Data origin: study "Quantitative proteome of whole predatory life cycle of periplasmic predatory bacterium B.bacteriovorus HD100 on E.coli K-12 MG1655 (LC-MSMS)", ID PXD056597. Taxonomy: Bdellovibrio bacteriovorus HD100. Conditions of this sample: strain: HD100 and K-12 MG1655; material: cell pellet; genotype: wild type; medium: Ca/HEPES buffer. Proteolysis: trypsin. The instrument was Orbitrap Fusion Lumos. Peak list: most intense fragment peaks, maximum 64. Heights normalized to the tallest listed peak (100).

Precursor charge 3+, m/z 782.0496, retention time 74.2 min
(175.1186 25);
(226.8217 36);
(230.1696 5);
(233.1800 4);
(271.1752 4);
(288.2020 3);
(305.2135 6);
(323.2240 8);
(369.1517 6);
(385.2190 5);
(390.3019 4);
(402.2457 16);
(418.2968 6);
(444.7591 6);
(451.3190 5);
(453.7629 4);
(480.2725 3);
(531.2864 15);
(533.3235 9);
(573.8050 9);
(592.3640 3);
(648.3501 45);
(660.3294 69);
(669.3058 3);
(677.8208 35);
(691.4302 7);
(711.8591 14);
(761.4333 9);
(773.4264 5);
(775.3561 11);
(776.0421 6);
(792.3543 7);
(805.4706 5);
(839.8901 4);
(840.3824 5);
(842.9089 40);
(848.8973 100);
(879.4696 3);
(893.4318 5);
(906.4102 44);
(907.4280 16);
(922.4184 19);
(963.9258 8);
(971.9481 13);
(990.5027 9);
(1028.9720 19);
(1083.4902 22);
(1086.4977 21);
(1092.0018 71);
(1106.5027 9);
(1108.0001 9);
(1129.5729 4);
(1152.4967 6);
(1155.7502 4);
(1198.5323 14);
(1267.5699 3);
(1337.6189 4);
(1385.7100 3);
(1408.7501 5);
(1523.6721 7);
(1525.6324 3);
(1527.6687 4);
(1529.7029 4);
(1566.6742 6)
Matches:
  (tmtpro)-LDDLGGDRFEFDEENLR [near certain]
Mods: a TMTpro tag on the N-terminus | Chemical formula: C95[13C]7H155N25[15N]2O36 | Source protein: Ribonuclease R (vacB, Q6MQN7) | Taxon: Bdellovibrio bacteriovorus | Order not shown by the fragments: G5-D7, F9-E10
Peak annotations: y1 = 175.1186 | y2-NH3 = 271.1752 | y2 = 288.2020 | cleaved tag = 305.2135 | y3-NH3 = 385.2190 | a1 = 390.3019 | y3 = 402.2457 | b1 = 418.2968 | y4 = 531.2864 | b2 = 533.3235 | b8 2+ = 573.8050 | b3 = 648.3501 | y5 = 660.3294 | y10-NH3 2+ = 669.3058 | y10 2+ = 677.8208 | b10 2+ = 711.8591 | b4 = 761.4333 | y6 = 775.3561 | precursor-H2O 3+ = 776.0421 | y13 2+ = 792.3543 | y14-H2O 2+ = 839.8901 | y14-NH3 2+ = 840.3824 | b12 2+ = 842.9089 | y14 2+ = 848.8973 | y15 2+ = 906.4102 | b13 2+ = 907.4280 | y7 = 922.4184 | y16 2+ = 963.9258 | b14 2+ = 971.9481 | b7 = 990.5027 | b15 2+ = 1028.9720 | b8-NH3 = 1129.5729 | y9 = 1198.5323 | y10-NH3 = 1337.6189 | y13-NH3 = 1566.6742